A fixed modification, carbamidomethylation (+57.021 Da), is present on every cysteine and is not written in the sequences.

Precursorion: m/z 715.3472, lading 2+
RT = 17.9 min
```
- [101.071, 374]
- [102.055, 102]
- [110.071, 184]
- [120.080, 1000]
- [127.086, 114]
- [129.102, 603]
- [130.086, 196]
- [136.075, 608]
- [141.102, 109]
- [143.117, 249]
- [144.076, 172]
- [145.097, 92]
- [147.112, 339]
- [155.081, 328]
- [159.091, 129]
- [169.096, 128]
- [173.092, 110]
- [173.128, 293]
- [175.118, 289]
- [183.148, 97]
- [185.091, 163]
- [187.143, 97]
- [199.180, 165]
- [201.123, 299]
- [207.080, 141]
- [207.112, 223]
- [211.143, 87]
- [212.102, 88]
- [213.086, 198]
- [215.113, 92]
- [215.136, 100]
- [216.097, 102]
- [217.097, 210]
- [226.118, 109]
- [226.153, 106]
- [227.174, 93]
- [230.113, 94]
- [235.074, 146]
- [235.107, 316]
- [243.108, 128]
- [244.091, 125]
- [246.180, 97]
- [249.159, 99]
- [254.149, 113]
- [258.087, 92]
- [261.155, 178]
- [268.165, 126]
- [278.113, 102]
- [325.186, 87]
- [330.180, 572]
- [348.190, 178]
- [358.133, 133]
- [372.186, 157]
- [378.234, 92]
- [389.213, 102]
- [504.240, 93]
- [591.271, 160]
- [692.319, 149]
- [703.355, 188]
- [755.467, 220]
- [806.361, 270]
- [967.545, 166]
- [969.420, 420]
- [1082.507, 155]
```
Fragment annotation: [(147.112, "y1"), (261.155, "y2"), (389.213, "y3"), (504.240, "y4"), (591.271, "y5"), (692.319, "y6"), (806.361, "y7"), (969.420, "y8"), (1082.507, "y9"), (235.107, "b2"), (348.190, "b3"), (129.102, "y1-18"), (130.086, "y1-17"), (372.186, "y3-17"), (217.097, "b2-18"), (330.180, "b3-18"), (207.112, "a2"), (173.128, "int(SL-28)"), (199.180, "int(LL-28)"), (201.123, "int(SL)"), (215.113, "int(QN-28)"), (216.097, "int(NT)"), (227.174, "int(LL)"), (243.108, "int(QN)"), (244.091, "int(DQ)"), (278.113, "int(YN)"), (358.133, "int(DQN)"), (101.071, "Q immonium"), (120.080, "F immonium"), (136.075, "Y immonium")]
Candidates:
* FSLLYNTSDQNK: near certain, 99%
Mods: none
Molecular formula: C63H96N16O22
Precursor mass error: -6.1 ppm
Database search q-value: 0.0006
Residues the ladder does not order: F1-S2

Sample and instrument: Protein cleavage by trypsin. Instrument used: Q Exactive HF. Fragmentation used: HCD.